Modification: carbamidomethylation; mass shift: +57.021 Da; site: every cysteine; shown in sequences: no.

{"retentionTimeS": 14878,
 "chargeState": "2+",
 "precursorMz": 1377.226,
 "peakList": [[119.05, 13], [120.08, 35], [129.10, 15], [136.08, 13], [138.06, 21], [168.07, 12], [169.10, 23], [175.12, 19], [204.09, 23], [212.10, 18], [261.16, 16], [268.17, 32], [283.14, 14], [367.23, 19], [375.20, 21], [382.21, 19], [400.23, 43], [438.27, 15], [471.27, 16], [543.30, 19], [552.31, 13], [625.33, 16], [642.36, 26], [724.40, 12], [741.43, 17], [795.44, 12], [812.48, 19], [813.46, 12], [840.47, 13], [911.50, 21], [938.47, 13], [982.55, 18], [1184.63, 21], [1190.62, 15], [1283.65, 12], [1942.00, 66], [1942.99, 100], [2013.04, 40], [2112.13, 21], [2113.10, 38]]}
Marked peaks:
175.12,y1 +R
400.23,y3 +PQ
471.27,y4 +A
840.47,y9
911.50,y10 +A
982.55,y11 +A
1184.63,y13 +AM
1942.00,y20
2013.04,y21 +A
261.16,b2 +FL
375.20,b3 +N
543.30,b5 +PA
642.36,b6 +V
741.43,b7 +V
812.48,b8 +A
625.33,b6-NH3
724.40,b7-NH3
795.44,b8-NH3
169.10,int PA
212.10,int NP
268.17,int PAV
283.14,int NPA
367.23,int PAVV
382.21,int NPAV
438.27,int PAVVA
120.08,imm F
1942.99,y20 isotope
Interpretation: FLNPAVVAPDAFDIVAMAAGGALAAPQR 0.90
PTMs: none
Elemental formula: C125H197N33O35S
Intensity explained: 76%
Backbone bonds with an ion: 13 of 27
Source protein: Ras GTPase-activating-like protein IQGAP3 (IQGAP3, Q86VI3)
Location: 1179-1206
Organism: Homo sapiens
Residues the ladder does not order: F1-L2, P4-A5, P9-V15, A16-M17, G20-A24, P26-Q27

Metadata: Sample from Homo sapiens. These are HCD spectra.